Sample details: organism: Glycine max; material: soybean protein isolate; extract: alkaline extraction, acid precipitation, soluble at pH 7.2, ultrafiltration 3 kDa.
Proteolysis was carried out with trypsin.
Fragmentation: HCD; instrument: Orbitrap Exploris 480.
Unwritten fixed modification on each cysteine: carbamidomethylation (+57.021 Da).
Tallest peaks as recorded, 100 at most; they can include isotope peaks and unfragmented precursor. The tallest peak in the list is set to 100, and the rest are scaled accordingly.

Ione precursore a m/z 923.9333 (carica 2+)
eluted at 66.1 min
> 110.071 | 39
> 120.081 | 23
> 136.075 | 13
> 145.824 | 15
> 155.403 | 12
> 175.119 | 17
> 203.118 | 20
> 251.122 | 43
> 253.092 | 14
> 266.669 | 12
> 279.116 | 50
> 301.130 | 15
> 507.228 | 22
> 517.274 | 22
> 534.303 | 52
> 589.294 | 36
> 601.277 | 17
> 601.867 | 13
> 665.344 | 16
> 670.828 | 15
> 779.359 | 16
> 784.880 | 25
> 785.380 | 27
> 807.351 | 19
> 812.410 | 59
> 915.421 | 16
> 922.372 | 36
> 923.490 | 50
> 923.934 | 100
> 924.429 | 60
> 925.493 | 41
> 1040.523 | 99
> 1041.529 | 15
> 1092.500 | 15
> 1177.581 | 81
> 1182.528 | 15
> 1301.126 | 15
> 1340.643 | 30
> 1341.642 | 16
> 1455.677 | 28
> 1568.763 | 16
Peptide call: FMLDYHDIFMPYVR, confident
Molecular formula: C88H123N19O21S2
Calculated monoisotopic mass: 1845.8582 Da
Mass error: -3.3 ppm
Intensity explained: 80%
Backbone bonds with an ion: 9 of 13
Precursor neutral mass: 1845.852 Da
Stretches of unproven order: F1-M2, D7-I8, P11-V13
Assigned peaks:
  110.071 immonium H
  120.081 immonium F
  136.075 immonium Y
  175.119 y1+
  251.122 a2+
  253.092 internal HD
  279.116 b2+
  301.130 internal YH
  507.228 b4+
  517.274 y4-NH3+
  534.303 y4+
  589.294 y9++
  665.344 y5+
  670.828 y10++
  779.359 a6+
  784.880 y12++
  785.380 y12++ iso1
  807.351 b6+
  812.410 y6+
  915.421 precursor-NH3++
  923.934 precursor++
  924.429 precursor++ iso1
  1040.523 y8+
  1041.529 y8+ iso1
  1177.581 y9+
  1182.528 b9+
  1340.643 y10+
  1341.642 y10+ iso1
  1455.677 y11+
  1568.763 y12+